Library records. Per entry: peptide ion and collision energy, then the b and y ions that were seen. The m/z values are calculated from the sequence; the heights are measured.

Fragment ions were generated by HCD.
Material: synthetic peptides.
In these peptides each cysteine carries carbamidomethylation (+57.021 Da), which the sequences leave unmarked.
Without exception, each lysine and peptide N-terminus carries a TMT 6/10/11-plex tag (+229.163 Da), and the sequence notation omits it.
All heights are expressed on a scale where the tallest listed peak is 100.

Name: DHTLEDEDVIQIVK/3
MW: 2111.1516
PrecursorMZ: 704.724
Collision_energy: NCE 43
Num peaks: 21
241.63 10 b2^2
292.16 37 b3^2
345.20 30 b1
348.70 15 b4^2
376.28 88 y1
413.22 30 b5^2
470.73 54 b6^2
475.34 100 y2
482.26 47 b2
535.25 13 b7^2
583.30 40 b3
588.43 46 y3
592.77 60 b8^2
696.39 23 b4
716.49 20 y4
825.43 13 b5
829.57 6 y5
940.46 13 b6
1069.50 3 b7
1184.53 24 b8
1283.60 3 b9

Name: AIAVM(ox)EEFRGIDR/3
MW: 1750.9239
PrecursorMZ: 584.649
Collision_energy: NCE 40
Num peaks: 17
175.12 100 y1
290.15 6 y2
301.21 37 b1
308.68 3 y5^2
382.21 53 y6^2
403.23 3 y3
414.29 47 b2
446.74 16 y7^2
460.25 32 y4
485.33 93 b3
511.26 5 y8^2
584.40 49 b4
731.43 2 b5
763.42 2 y6
789.41 2 b12^2
860.47 2 b6
892.46 1 y7

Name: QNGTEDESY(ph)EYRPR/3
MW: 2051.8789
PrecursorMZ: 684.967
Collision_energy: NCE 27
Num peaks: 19
175.12 9 y1
214.64 12 y3^2
272.17 83 y2
296.17 63 y4^2
360.69 43 y5^2
428.27 10 y3
482.21 17 y6^2
525.72 55 y7^2
529.29 9 b3
590.25 60 y8^2
630.34 17 b4
647.76 38 y9^2
712.28 10 y10^2
759.38 25 b5
874.41 57 b6
891.36 100 b12^2
963.41 20 y6
1003.45 26 b7
1050.44 21 y7

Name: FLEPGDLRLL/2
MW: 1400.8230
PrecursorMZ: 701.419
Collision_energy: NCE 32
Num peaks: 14
245.19 3 y2
377.24 12 b1
401.29 5 y3
490.32 9 b2
514.37 100 y4
579.33 17 b8^2
619.37 36 b3
635.87 5 b9^2
773.44 1 b5
783.47 22 y7
888.47 65 b6
912.51 4 y8
1001.55 2 b7
1025.60 7 y9

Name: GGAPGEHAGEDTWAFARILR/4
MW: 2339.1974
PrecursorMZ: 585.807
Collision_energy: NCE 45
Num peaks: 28
175.12 59 y1
287.19 8 b1
288.20 8 y2
344.21 29 b2
388.25 10 y6^2
401.29 10 y3
415.25 100 b3
418.22 22 b7^2
423.77 6 y7^2
453.74 6 b8^2
482.25 4 b9^2
512.30 8 b4
516.81 6 y8^2
546.77 2 b10^2
557.39 2 y4
567.33 29 y9^2
569.32 53 b5
604.28 8 b11^2
624.85 6 y10^2
628.43 2 y5
689.37 2 y11^2
698.37 88 b6
717.88 16 y12^2
753.40 18 y13^2
775.49 4 y6
821.93 2 y14^2
835.43 2 b7
846.53 2 y7

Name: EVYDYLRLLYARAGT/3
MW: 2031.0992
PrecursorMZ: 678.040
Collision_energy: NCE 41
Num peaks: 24
120.07 8 y1
177.09 5 y2
359.21 33 b1
404.23 3 y4
458.28 28 b2
475.26 9 y5
510.80 3 y9^2
567.34 2 y10^2
584.81 14 b7^2
621.34 13 b3
638.33 23 y6
641.36 8 b8^2
648.87 54 y11^2
697.90 14 b9^2
706.39 2 y12^2
736.37 100 b4
751.41 20 y7
779.43 16 b10^2
787.92 4 y13^2
814.95 9 b11^2
837.45 7 y14^2
864.49 23 y8
899.43 24 b5
1012.52 5 b6